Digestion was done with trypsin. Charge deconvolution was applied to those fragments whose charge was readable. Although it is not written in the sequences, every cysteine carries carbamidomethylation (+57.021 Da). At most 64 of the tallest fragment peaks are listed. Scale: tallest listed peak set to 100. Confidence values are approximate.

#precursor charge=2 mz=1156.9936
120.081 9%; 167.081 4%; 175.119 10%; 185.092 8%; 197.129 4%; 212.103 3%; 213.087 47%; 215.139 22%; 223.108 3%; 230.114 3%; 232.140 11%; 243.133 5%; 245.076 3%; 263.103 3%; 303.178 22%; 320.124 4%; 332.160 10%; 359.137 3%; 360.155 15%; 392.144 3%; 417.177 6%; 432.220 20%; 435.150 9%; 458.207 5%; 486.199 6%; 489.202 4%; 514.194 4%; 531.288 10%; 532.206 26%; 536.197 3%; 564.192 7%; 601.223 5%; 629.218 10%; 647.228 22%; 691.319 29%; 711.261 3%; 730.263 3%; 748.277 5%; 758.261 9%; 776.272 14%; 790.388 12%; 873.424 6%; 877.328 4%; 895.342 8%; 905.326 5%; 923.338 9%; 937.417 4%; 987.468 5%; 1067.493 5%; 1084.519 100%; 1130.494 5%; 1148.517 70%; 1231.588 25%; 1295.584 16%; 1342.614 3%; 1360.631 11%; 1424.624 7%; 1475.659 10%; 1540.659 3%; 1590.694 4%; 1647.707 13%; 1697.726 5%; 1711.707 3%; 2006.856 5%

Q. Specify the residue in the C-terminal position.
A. Arginine (R)

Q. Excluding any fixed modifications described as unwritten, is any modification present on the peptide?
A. Yes, it has oxidation on M13.

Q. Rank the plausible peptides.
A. EIPDFGDDEFPNM[Oxidation]VCVEAGR
Probability correct: 99%

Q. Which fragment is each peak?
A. y1+ = 175.119, y2+ = 232.140, y3+ = 303.178, y4+ = 432.220, y5+ = 531.288, y6+ = 691.319, y7+ = 790.388, y8+ = 937.417, y10+ = 1148.517, y11+ = 1295.584, y12+ = 1424.624, y15+ = 1711.707, b2+ = 243.133, y8-CH4SO+ = 873.424, y9-CH4SO+ = 987.468, y10-CH4SO+ = 1084.519, y11-CH4SO+ = 1231.588, y12-CH4SO+ = 1360.631, y13-CH4SO+ = 1475.659, y14-CH4SO+ = 1590.694, y15-CH4SO+ = 1647.707, y18-CH4SO+ = 2006.856, a2+ = 215.139, DFG internal = 320.124, PNM[Oxidation] internal = 359.137, PDF internal = 360.155, DEF internal = 392.144, PDFG internal = 417.177, DFGD internal = 435.150, PNM[Oxidation]V internal = 458.207, PDFGD internal = 532.206, PDFGDD internal = 647.228, immonium F = 120.081

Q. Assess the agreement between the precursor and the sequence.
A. The deviation from the calculated m/z of 1156.9936 is 0.0 ppm.